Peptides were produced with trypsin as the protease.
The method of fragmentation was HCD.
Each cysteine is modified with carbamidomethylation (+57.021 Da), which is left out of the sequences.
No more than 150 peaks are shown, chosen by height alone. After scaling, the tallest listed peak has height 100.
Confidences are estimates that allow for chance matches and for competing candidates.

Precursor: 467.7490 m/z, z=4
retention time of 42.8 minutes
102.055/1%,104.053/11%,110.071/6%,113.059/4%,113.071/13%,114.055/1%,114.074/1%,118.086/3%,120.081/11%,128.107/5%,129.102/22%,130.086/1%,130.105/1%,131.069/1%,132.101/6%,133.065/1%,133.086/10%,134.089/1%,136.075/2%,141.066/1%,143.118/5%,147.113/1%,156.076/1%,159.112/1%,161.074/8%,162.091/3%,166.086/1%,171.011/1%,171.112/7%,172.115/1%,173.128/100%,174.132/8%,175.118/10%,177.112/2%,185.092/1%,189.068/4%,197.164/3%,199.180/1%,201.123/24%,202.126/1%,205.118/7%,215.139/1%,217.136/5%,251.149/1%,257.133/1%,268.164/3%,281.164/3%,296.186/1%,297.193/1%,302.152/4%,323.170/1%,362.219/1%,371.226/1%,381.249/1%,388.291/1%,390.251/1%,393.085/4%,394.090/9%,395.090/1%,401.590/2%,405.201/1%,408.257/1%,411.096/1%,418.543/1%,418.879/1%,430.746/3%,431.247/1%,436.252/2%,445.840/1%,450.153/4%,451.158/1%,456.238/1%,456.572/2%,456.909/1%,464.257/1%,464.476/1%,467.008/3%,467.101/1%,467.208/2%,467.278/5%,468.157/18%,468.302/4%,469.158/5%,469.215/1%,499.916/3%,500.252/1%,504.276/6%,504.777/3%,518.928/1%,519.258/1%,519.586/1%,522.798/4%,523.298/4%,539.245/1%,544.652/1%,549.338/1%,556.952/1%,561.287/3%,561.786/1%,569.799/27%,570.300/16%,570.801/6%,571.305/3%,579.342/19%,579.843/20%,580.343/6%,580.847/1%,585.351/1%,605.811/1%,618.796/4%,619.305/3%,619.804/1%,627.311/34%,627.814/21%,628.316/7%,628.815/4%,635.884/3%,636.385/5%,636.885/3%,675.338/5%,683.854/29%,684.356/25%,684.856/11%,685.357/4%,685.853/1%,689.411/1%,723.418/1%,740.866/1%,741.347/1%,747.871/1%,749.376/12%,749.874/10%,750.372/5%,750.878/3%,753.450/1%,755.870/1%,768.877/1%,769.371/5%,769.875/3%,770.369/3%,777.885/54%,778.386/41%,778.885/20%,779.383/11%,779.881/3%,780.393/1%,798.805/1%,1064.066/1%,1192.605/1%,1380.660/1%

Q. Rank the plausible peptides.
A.
#1 SIIGMIDMFHKYTRR | 99%

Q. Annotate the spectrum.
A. Imm-M = 104.053 | Imm-H = 110.071 | Imm-F = 120.081 | Imm-Y = 136.075 | int IG-CO = 143.118 | int GM-CO = 161.074 | int IG = 171.112 | int IG M+1 = 172.115 | a2 = 173.128 | a2 M+1 = 174.132 | y1 = 175.118 | int GM = 189.068 | b2 = 201.123 | b2 M+1 = 202.126 | int IGM = 302.152 | y5^2 = 362.219 | b4 = 371.226 | y9^3 = 418.543 | y9^3 M+1 = 418.879 | y6^2 = 430.746 | y6^2 M+1 = 431.247 | y10^3 = 456.238 | y11^3 = 499.916 | y11^3 M+1 = 500.252 | y7^2 = 504.276 | y7^2 M+1 = 504.777 | y12^3 = 518.928 | y12^3 M+1 = 519.258 | y8-NH3^2 = 561.287 | y8-NH3^2 M+1 = 561.786 | y8^2 = 569.799 | y8^2 M+1 = 570.300 | y8^2 M+2 = 570.801 | y8^2 M+3 = 571.305 | y9-NH3^2 = 618.796 | y9^2 = 627.311 | y9^2 M+1 = 627.814 | y9^2 M+2 = 628.316 | y9^2 M+3 = 628.815 | y10-NH3^2 = 675.338 | y10^2 = 683.854 | y10^2 M+1 = 684.356 | y10^2 M+2 = 684.856 | y10^2 M+3 = 685.357 | y5 = 723.418 | y11-NH3^2 = 740.866 | y11^2 = 749.376 | y11^2 M+1 = 749.874 | y11^2 M+2 = 750.372 | y11^2 M+3 = 750.878 | y12-H2O^2 = 768.877 | b13^2 = 769.371 | b13^2 M+1 = 769.875 | y12^2 = 777.885 | y12^2 M+1 = 778.386 | y12^2 M+2 = 778.885 | y12^2 M+3 = 779.383

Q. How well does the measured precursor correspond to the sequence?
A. The calculated m/z comes out at 467.7472, for an error of +3.9 ppm.

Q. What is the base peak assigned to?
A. m/z 173.128 is assigned as a2, that is, the first 2 residues (SI), charge 1+, minus CO.

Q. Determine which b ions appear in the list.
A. b2, b4 and b13.

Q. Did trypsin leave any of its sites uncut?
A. 2 (after K11 and R14).